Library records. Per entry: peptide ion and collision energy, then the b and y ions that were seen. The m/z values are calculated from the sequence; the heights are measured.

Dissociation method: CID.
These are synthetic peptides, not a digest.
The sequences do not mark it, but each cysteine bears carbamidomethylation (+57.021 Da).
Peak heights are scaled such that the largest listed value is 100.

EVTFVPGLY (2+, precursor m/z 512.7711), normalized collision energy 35
182.081 15 y(1)
295.165 1 y(2)
330.166 1 b(3)
352.187 2 y(3)
449.239 100 y(4)
477.234 5 b(4)
548.308 10 y(5)
576.303 88 b(5)
730.377 1 b(7)
843.461 38 b(8)

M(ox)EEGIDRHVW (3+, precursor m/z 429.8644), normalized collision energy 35
205.097 72 y(1)
221.116 3 y(3)++
277.085 13 b(2)
299.166 43 y(4)++
304.166 32 y(2)
356.680 25 y(5)++
406.128 19 b(3)
413.222 16 y(6)++
424.184 53 b(7)++
441.224 1 y(3)
441.733 100 y(7)++
463.149 3 b(4)
492.714 74 b(8)++
506.254 94 y(8)++
542.248 78 b(9)++
570.775 66 y(9)++
576.233 29 b(5)
597.326 54 y(4)
691.260 6 b(6)
712.353 88 y(5)
984.420 3 b(8)

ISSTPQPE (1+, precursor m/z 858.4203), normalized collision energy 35
245.113 13 y(2)
389.203 3 b(4)
470.225 100 y(4)
571.272 6 y(5)
614.314 57 b(6)
658.304 6 y(6)
711.367 2 b(7)
745.336 3 y(7)

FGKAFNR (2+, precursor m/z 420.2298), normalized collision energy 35
175.119 4 y(1)
205.097 3 b(2)
289.162 6 y(2)
318.185 53 y(5)++
333.192 11 b(3)
346.696 42 y(6)++
404.229 20 b(4)
436.230 41 y(3)
507.267 100 y(4)
551.298 3 b(5)
635.362 11 y(5)
665.341 2 b(6)
692.384 9 y(6)

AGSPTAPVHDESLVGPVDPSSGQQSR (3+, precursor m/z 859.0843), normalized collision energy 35
313.151 2 b(4)
390.210 4 y(3)
409.711 2 b(9)++
414.198 1 b(5)
423.707 8 y(8)++
467.225 4 b(10)++
481.220 4 y(9)++
485.235 5 b(6)
518.268 3 y(4)
575.290 10 y(5)
579.281 77 y(11)++
582.288 2 b(7)
607.792 96 y(12)++
631.804 16 b(13)++
657.326 28 y(13)++
662.322 8 y(6)
681.357 26 b(8)
709.849 30 b(15)++
713.868 5 y(14)++
749.354 7 y(7)
757.384 5 y(15)++
758.376 15 b(16)++
807.910 51 b(17)++
818.416 4 b(9)
821.905 4 y(16)++
846.406 100 y(8)
865.423 3 b(18)++
879.419 4 y(17)++
913.950 5 b(19)++
933.442 3 b(10)
947.948 3 y(18)++
957.466 5 b(20)++
961.433 55 y(9)
1000.982 6 b(21)++
1029.492 4 b(22)++
1046.009 13 y(20)++
1060.502 9 y(10)
1062.485 4 b(11)
1081.527 4 y(21)++
1093.522 7 b(23)++
1132.051 4 y(22)++
1149.517 6 b(12)
1157.555 59 y(11)
1180.578 8 y(23)++
1214.576 46 y(12)
1252.604 1 y(25)++
1262.601 19 b(13)
1313.644 5 y(13)
1361.670 59 b(14)
1418.691 32 b(15)
1729.839 3 b(18)

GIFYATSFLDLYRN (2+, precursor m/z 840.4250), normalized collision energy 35
289.162 6 y(2)
318.181 1 b(3)
452.225 11 y(3)
481.245 1 b(4)
552.282 5 b(5)
565.309 4 y(4)
653.329 6 b(6)
680.336 21 y(5)
681.838 2 y(11)++
740.361 7 b(7)
755.372 8 y(12)++
774.398 100 b(13)++
793.420 21 y(6)
811.914 40 y(13)++
887.430 6 b(8)
940.489 9 y(7)
1000.514 10 b(9)
1027.521 7 y(8)
1115.541 5 b(10)
1128.568 11 y(9)
1199.605 6 y(10)
1228.625 9 b(11)
1362.669 2 y(11)
1391.688 14 b(12)

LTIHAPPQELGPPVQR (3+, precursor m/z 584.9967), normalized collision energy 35
250.153 2 y(4)++
298.679 33 y(5)++
303.178 1 y(2)
327.190 10 y(6)++
383.732 9 y(7)++
429.745 6 b(8)++
448.253 2 y(8)++
494.267 44 b(9)++
499.299 13 y(4)
512.283 2 y(9)++
536.319 16 b(5)
550.809 100 b(10)++
560.809 2 y(10)++
579.319 2 b(11)++
596.352 82 y(5)
609.336 3 y(11)++
627.846 2 b(12)++
633.372 1 b(6)
644.854 2 y(12)++
653.373 82 y(6)
725.906 2 b(14)++
766.457 10 y(7)
769.926 3 y(14)++
789.936 8 b(15)++
858.483 3 b(8)
895.500 5 y(8)
987.526 9 b(9)
1100.610 4 b(10)
1157.631 9 b(11)

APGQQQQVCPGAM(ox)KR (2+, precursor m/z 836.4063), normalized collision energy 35
303.214 4 y(2)
354.177 9 b(4)
450.249 9 y(3)
482.236 9 b(5)
521.286 9 y(4)
578.308 4 y(5)
610.294 9 b(6)
659.821 4 y(11)++
675.361 100 y(6)
723.851 9 y(12)++
738.353 35 b(7)
752.361 83 y(13)++
800.888 39 y(14)++
934.460 39 y(8)
997.452 39 b(9)
1062.518 26 y(9)
1190.577 17 y(10)
1222.563 9 b(12)
1318.635 9 y(11)
1497.694 17 b(14)